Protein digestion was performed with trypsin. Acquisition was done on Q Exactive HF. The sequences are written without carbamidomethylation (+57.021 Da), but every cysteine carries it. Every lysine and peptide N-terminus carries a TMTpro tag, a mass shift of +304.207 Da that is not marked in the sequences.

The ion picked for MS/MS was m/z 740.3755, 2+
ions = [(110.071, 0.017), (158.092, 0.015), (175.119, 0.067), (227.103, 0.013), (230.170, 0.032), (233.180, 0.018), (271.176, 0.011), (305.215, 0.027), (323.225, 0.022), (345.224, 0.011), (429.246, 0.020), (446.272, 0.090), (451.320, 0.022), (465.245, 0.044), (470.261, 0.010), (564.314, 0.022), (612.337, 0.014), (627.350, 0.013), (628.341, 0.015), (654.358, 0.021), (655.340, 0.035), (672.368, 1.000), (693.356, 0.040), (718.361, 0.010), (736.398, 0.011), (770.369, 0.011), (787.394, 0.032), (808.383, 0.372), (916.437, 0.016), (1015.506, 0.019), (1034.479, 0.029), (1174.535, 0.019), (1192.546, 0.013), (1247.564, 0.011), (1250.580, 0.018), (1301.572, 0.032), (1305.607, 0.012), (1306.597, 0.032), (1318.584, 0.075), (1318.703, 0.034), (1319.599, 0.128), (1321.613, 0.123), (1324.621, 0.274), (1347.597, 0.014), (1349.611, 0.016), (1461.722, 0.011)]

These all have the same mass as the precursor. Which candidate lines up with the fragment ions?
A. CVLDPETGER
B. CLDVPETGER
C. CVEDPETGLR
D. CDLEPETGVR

Final answer: C, CVEDPETGLR. The number of matched b and y ions is 6 for A, 6 for B, 13 for C and 6 for D.

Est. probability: 0.99
Peaks accounted for: y1-NH3 at 158.09, y1 at 175.12, int(PE) at 227.10, y2-NH3 at 271.18, cleaved tag at 305.22, y3 at 345.22, y4-NH3 at 429.25, y4 at 446.27, b1 at 465.25, b2 at 564.31, y6-H2O at 654.36, y6-NH3 at 655.34, y6 at 672.37, b3 at 693.36, y7-NH3 at 770.37, y7 at 787.39, b4 at 808.38, y8 at 916.44, y9 at 1015.51, b6 at 1034.48, b8-H2O at 1174.54, b8 at 1192.55